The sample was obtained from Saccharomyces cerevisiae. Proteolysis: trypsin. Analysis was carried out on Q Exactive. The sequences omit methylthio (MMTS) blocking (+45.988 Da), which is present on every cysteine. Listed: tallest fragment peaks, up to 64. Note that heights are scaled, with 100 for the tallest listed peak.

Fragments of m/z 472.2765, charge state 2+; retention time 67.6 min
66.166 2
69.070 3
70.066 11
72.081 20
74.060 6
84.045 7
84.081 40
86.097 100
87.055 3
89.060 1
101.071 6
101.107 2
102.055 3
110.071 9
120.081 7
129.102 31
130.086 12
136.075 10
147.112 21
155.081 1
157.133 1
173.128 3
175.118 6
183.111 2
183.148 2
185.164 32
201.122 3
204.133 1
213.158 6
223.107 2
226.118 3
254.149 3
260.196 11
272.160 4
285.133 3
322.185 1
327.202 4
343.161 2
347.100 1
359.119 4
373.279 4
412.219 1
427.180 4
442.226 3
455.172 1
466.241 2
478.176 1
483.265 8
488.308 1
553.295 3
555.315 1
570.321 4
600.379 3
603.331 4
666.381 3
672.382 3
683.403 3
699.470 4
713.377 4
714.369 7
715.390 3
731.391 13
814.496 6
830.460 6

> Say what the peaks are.
86.097,Imm-L/I
84.081,Imm-K-NH3
185.164,a2
129.102,y1-H2O
147.112,y1
72.081,Imm-V
731.391,y6
130.086,y1-NH3
260.196,y2
84.045,Imm-Q-NH3
714.369,y6-NH3
830.460,y7
213.158,b2
101.071,Imm-Q
359.119,QDD internal
373.279,y3
713.377,y6-H2O
603.331,y5
101.107,Imm-K
343.161,VQD internal
488.308,y4

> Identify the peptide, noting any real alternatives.
IVQDDILK
Estimated confidence: 99%
Lower-ranked matches: nothing close

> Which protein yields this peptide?
Cell division cycle protein CDT1 (TAH11, P47112), residues 355 to 362.

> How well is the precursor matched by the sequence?
The error is -0.2 ppm relative to the theoretical m/z of 472.2766.

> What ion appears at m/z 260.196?
The peak at m/z 260.196 is assigned to y2, which represents the last 2 residues (LK), charge 1+.